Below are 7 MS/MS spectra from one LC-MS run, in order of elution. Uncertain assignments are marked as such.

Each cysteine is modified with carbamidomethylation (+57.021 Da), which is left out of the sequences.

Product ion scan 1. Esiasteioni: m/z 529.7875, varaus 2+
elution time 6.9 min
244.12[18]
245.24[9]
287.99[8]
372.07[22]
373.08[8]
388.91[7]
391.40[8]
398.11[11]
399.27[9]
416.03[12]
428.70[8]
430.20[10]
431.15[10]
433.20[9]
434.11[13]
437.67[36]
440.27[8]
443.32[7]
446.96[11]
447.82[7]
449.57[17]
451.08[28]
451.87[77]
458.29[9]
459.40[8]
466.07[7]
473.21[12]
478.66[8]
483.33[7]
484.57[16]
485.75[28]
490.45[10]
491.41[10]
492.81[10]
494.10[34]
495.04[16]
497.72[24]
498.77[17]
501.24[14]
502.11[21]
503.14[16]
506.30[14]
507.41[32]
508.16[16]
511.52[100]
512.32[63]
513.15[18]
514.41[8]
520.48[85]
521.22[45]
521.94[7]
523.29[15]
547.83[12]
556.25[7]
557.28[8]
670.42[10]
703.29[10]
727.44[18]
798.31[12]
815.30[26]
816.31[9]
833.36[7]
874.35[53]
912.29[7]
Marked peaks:
- y2 +PK, 244.12
- y4 +GA, 372.07
- y7 +M[Oxidation]AL, 703.29
- y9 +GN, 874.35
- y9²⁺, 437.67
- y10²⁺ +L, 494.10
- b9, 815.30
- b10 +P, 912.29
- b9-NH3, 798.31
- precursor-H2O²⁺, 520.48
- y4 M+1, 373.08
- b9 M+1, 816.31
Assignment: ALGNM[Oxidation]ALGAPK (confidence 99%)
Mods: oxidation on M5 | Calculated monoisotopic mass: 1057.5590 Da | Precursor error: +1.4 ppm | Intensity explained: 27% | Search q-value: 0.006 | Residues the ladder does not order: G3-N4, M5-L7, G8-A9

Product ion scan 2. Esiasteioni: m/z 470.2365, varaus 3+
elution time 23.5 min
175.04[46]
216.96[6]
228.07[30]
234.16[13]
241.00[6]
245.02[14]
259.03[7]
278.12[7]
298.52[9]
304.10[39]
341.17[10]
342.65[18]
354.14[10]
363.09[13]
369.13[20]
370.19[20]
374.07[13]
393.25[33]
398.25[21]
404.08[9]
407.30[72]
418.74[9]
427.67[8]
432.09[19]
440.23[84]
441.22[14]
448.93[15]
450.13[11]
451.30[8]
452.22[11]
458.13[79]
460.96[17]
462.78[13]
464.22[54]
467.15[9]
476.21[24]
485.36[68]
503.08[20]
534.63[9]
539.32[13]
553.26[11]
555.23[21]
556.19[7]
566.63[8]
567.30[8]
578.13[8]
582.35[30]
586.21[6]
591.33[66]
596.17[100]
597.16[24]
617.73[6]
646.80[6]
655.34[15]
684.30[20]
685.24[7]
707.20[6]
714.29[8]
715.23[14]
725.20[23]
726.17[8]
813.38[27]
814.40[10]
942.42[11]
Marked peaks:
- y1 +R, 175.04
- y2 +E, 304.10
- y3 +Y, 467.15
- y3²⁺, 234.16
- y4 +E, 596.17
- y4²⁺, 298.52
- y5 +E, 725.20
- y5²⁺, 363.09
- y6²⁺ +E, 427.67
- y7²⁺ +D, 485.36
- y8²⁺ +V, 534.63
- y9²⁺ +I, 591.33
- y10²⁺ +K, 655.34
- b2 +VK, 228.07
- b3 +I, 341.17
- b4 +V, 440.23
- b5 +D, 555.23
- b5²⁺, 278.12
- b6 +E, 684.30
- b6²⁺, 342.65
- b7 +E, 813.38
- b7²⁺, 407.30
- b8 +E, 942.42
- b9²⁺ +Y, 553.26
- b10²⁺ +E, 617.73
- y4-H2O, 578.13
- y5-H2O, 707.20
- y9-H2O²⁺, 582.35
- b7-H2O²⁺, 398.25
- b8-H2O²⁺, 462.78
- precursor-H2O³⁺, 464.22
- b4 M+1, 441.22
- b5 M+1, 556.19
- y4 M+1, 597.16
- b6 M+1, 685.24
- y5 M+1, 726.17
- b7 M+1, 814.40
Assignment: VKIVDEEEYER (confidence 99%)
Mods: none | Calculated monoisotopic mass: 1407.6882 Da | Precursor error: -0.4 ppm | Intensity explained: 70% | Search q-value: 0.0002 | Residues the ladder does not order: none

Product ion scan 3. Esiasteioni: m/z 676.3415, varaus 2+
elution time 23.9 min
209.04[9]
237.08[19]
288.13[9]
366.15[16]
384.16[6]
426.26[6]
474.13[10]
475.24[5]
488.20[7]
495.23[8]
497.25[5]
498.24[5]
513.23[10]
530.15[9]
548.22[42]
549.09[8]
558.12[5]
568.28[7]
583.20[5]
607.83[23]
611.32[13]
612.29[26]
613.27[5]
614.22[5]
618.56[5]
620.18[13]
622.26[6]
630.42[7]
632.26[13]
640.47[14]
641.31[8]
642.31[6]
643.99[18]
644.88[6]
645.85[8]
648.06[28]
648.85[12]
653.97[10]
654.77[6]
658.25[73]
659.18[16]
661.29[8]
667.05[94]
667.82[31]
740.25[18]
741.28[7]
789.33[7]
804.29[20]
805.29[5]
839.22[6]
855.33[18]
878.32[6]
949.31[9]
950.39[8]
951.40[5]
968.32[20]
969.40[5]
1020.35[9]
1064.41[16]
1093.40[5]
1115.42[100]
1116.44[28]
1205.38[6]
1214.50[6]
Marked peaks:
- y2 +IR, 288.13
- y4 +GE, 474.13
- y5 +H, 611.32
- y6 +E, 740.25
- y7 +D, 855.33
- y8 +I, 968.32
- y9 +F, 1115.42
- y9²⁺, 558.12
- y10 +V, 1214.50
- y10²⁺, 607.83
- b2 +HV, 237.08
- b3 +F, 384.16
- b4 +I, 497.25
- b5 +D, 612.29
- b7 +EH, 878.32
- b9 +GE, 1064.41
- b3-H2O, 366.15
- a2, 209.04
- precursor-H2O²⁺, 667.05
- b5 M+1, 613.27
- y8 M+1, 969.40
- y9 M+1, 1116.44
Assignment: HVFIDEHGEIR (confidence 99%)
Mods: none | Calculated monoisotopic mass: 1350.6680 Da | Precursor error: +0.3 ppm | Intensity explained: 48% | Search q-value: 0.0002 | Residues the ladder does not order: G8-E9, I10-R11

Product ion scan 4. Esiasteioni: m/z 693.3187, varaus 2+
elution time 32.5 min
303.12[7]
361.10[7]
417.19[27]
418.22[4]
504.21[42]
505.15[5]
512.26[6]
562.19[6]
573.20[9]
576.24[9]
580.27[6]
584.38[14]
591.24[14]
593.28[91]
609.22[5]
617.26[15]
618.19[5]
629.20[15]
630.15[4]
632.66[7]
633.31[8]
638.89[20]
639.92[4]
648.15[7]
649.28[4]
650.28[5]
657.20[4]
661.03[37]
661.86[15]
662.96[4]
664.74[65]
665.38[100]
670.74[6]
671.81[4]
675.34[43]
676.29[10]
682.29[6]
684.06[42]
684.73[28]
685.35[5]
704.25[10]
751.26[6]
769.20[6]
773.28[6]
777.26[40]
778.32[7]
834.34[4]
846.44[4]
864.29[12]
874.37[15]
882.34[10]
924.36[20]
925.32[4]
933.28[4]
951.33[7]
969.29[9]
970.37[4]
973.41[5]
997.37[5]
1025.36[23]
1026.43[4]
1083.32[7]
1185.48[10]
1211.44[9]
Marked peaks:
- y2 +QR, 303.12
- y3 +N, 417.19
- y4 +S, 504.21
- y5 +L, 617.26
- y6 +C, 777.26
- y7 +F, 924.36
- y8 +T, 1025.36
- y9 +C, 1185.48
- y9²⁺, 593.28
- b3 +SIC, 361.10
- b5 +TF, 609.22
- b6 +C, 769.20
- b7 +L, 882.34
- b8 +S, 969.29
- b9 +N, 1083.32
- b10 +Q, 1211.44
- y9-H2O²⁺, 584.38
- b5-H2O, 591.24
- b6-H2O, 751.26
- b7-H2O, 864.29
- b8-H2O, 951.33
- precursor-H2O²⁺, 684.06
- y3 M+1, 418.22
- y4 M+1, 505.15
- y5 M+1, 618.19
- y6 M+1, 778.32
- y7 M+1, 925.32
- b8 M+1, 970.37
- y8 M+1, 1026.43
Assignment: SICTFCLSNQR (confidence 99%)
Mods: only the fixed ones | Calculated monoisotopic mass: 1384.6228 Da | Precursor error: +0.1 ppm | Intensity explained: 48% | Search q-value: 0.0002 | Residues the ladder does not order: S1-I2

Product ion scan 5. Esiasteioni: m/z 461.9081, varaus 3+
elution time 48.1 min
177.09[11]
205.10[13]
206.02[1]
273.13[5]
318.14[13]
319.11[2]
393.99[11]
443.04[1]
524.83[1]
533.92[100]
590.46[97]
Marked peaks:
- y8²⁺, 533.92
- y9²⁺ +L, 590.46
- y9³⁺, 393.99
- b2 +GF, 205.10
- b3 +L, 318.14
- a2, 177.09
Assignment: GFLPYHIFFDK (confidence 60%)

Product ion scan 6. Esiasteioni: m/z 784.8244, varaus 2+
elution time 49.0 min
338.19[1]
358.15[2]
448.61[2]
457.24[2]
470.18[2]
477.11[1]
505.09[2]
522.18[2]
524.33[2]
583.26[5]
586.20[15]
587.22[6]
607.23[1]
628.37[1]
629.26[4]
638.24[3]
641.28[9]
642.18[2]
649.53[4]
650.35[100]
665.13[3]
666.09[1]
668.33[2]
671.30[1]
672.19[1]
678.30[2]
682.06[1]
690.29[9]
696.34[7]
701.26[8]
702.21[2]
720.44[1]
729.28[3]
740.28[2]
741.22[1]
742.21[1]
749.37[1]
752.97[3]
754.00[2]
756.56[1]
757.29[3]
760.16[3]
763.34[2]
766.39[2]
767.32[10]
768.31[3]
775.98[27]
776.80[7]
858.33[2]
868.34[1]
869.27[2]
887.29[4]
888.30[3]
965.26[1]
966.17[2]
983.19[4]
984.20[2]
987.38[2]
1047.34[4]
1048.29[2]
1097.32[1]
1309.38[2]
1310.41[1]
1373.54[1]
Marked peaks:
- y4, 586.20
- y5 +D, 701.26
- y6 +W, 887.29
- y7 +C, 1047.34
- b4, 522.18
- b7 +CWD, 983.19
- y6-H2O, 869.27
- b4-NH3, 505.09
- b5-NH3, 665.13
- precursor-H2O²⁺, 775.98
- y4 M+1, 587.22
- b5-NH3 M+1, 666.09
- y5 M+1, 702.21
- b7 M+1, 984.20
- y7 M+1, 1048.29
Assignment: QMDFCWDPWQR (confidence 99%)
Mods: only the fixed ones | Calculated monoisotopic mass: 1567.6337 Da | Precursor error: +0.4 ppm | Intensity explained: 28% | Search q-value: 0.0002 | Residues the ladder does not order: Q1-F4, P8-R11

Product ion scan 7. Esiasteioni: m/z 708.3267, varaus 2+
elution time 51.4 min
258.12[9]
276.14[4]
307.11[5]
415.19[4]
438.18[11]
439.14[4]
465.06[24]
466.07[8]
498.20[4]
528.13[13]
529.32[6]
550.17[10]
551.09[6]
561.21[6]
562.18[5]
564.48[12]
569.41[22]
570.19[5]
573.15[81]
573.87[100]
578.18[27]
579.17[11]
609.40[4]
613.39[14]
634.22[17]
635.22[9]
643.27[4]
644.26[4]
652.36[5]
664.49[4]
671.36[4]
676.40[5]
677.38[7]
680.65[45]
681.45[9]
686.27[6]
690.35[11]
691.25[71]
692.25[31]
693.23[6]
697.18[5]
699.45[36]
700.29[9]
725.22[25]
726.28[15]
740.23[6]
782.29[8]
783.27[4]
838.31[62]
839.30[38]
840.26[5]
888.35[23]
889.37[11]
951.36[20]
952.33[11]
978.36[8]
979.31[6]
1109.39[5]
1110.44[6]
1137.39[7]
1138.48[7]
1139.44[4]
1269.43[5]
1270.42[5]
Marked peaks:
- y2 +CK, 307.11
- y3 +M, 438.18
- y5 +PV, 634.22
- y6 +G, 691.25
- y7 +F, 838.31
- y8 +L, 951.36
- y9²⁺ +W, 569.41
- b3 +YDW, 465.06
- b4 +L, 578.18
- b5 +F, 725.22
- b6 +G, 782.29
- b8 +PV, 978.36
- b9 +M, 1109.39
- b10 +C, 1269.43
- a4, 550.17
- precursor-H2O²⁺, 699.45
- y3 M+1, 439.14
- b3 M+1, 466.07
- b4 M+1, 579.17
- y6 M+1, 692.25
- b5 M+1, 726.28
- b6 M+1, 783.27
- y7 M+1, 839.30
- y8 M+1, 952.33
Assignment: YDWLFGPVMCK (confidence 99%)
Mods: only the fixed ones | Calculated monoisotopic mass: 1414.6414 Da | Precursor error: -1.8 ppm | Intensity explained: 50% | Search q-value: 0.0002 | Residues the ladder does not order: Y1-D2, P7-V8

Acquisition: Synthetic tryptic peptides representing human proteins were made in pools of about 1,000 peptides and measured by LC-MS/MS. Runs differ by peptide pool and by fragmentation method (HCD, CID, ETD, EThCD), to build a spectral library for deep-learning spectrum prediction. Sample conditions: run type: standard; material: synthetic tryptic peptide pool. Acquisition details: instrument Orbitrap Fusion ETD, fragmentation CID. Expect fragment mass errors of up to 0.5 m/z. The sample consists of synthetic peptides.